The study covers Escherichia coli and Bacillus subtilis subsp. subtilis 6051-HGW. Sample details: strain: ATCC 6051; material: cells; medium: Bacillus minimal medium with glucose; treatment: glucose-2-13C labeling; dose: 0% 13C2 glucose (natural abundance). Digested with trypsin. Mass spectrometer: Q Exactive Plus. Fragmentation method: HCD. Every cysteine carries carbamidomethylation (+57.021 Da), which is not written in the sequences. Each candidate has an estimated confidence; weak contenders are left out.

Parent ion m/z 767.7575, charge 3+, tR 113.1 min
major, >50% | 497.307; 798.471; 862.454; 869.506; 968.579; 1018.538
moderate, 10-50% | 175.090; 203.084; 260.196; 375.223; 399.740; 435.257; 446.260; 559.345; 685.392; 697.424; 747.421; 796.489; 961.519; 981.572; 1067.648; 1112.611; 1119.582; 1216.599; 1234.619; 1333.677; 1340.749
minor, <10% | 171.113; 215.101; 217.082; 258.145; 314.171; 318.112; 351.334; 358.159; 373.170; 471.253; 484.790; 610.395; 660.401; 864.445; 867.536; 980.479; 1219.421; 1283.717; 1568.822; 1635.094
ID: KLNDTLIAVVDTGVDSTLADLK - confident
Modifications: none
Chemical formula: C100H173N25O36
Calculated mass: 2300.2475 Da
Share of listed intensity explained: 74%
Bonds covered: 16 of 21
Protein: Cell wall-associated protease (wprA, P54423)
Protein positions: 452-473
Fragment matches: 171.113: int AV; 215.101: int VD; 217.082: int DT; 258.145: int TGV; 260.196: y(2)+; 314.171: int VVD; 373.170: int VDTG; 375.223: y(3)+; 399.740: b(7)++; 435.257: b(8)++; 446.260: y(4)+; 471.253: b(4)+; 484.790: b(9)++; 559.345: y(5)+; 660.401: y(6)+; 685.392: b(6)+; 747.421: y(7)+; 798.471: b(7)+; 862.454: y(8)+; 869.506: b(8)+; 961.519: y(9)+; 968.579: b(9)+; 1018.538: y(10)+; 1067.648: b(10)+; 1119.582: y(11)+; 1216.599: y(12)-H2O+; 1234.619: y(12)+; 1283.717: b(12)+; 1333.677: y(13)+; 1340.749: b(13)+